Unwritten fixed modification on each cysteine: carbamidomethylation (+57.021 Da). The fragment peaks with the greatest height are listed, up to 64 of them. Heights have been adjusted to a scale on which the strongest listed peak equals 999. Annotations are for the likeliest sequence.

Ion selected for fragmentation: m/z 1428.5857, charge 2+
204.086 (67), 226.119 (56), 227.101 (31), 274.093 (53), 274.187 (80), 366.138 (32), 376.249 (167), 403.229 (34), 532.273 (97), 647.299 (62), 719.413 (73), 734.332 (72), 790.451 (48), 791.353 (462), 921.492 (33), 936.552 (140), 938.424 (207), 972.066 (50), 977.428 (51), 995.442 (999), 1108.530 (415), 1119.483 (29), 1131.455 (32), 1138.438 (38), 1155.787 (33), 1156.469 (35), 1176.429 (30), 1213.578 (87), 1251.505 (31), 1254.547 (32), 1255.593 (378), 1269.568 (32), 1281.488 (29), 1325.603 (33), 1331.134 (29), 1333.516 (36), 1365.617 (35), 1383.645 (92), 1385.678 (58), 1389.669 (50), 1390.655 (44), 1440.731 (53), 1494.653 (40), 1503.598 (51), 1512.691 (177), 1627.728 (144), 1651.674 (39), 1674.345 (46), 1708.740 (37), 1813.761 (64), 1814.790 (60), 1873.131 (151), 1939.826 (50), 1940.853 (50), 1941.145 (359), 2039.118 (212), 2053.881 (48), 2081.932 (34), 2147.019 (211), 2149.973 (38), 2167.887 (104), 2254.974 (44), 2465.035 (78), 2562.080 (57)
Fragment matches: 274.187 is y2 | 403.229 is y3 | 532.273 is y4 | 647.299 is y5 | 734.332 is y6 | 791.353 is y7 | 938.424 is y8 | 995.442 is y9 | 1108.530 is y10 | 1255.593 is y11 | 1383.645 is y12 | 1512.691 is y13 | 1627.728 is y14 | 977.428 is y9-H2O | 1939.826 is y18-H3PO4 | 2053.881 is y20-H3PO4 | 1503.598 is b17-H3PO4
ID: AVFGESGGGGGS[Phospho]GEDEQFLGFGSDEEVR
Est. probability: 85%
Other contenders: AVFGES[Phospho]GGGGGSGEDEQFLGFGSDEEVR 15%
Localization is not certain.
Molecular formula: C117H171N32O50P
Error: +0.3 ppm
Bond coverage: 13 of 27
From protein: Histone-lysine N-methyltransferase 2A (KMT2A, Q03164)
Location: 131-158
Organism: Homo sapiens
Residues the ladder does not order: A1-E14, V27-R28

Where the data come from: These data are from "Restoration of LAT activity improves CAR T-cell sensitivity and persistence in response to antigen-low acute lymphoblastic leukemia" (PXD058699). The sample was sourced from Homo sapiens. Digestion of the proteins employed trypsin. Spectra from Q Exactive HF-X. Charge deconvolution was applied to those fragments whose charge was readable.